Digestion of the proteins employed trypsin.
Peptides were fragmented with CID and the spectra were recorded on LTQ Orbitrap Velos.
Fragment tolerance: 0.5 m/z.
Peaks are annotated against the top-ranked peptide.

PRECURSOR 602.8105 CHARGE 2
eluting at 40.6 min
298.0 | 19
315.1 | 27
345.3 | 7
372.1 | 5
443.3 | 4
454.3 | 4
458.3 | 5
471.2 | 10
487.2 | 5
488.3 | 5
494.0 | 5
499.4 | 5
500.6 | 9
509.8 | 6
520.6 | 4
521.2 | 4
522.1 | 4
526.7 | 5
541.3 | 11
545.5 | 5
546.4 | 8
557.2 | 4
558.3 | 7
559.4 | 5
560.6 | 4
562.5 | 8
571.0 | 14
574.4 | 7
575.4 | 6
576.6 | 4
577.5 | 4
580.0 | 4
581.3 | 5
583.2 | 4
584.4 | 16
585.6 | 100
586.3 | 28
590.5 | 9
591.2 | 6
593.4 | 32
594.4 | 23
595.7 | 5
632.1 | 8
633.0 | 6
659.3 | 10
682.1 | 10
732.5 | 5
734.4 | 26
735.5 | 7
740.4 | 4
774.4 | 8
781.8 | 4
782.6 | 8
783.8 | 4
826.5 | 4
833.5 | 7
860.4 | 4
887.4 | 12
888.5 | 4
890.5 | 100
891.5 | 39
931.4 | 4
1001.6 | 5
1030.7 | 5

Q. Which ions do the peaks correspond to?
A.
- 345.3: y3 +AVR
- 458.3: y4 +I
- 734.4: y6 +EM[+15.9949]
- 890.5: y8 +GV
- 509.8: y9(2+) +Q
- 315.1: b2 +WQ
- 372.1: b3 +G
- 471.2: b4 +V
- 860.4: b7 +EM[+15.9949]I
- 931.4: b8 +A
- 298.0: b2-17
- 454.3: b4-17
- 583.2: b5-17
- 443.3: a4
- 593.4: precursor-18(2+)
- 735.5: y6 isotope
- 891.5: y8 isotope

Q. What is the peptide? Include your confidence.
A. WQGVEM[+15.9949]IAVR
Confidence in the match: secure

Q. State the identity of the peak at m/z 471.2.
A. Ion: b4. m/z: 471.2. Corresponds to the first 4 residues (WQGV), charge 1+.

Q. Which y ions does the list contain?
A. y3, y4, y6, y8 and y9.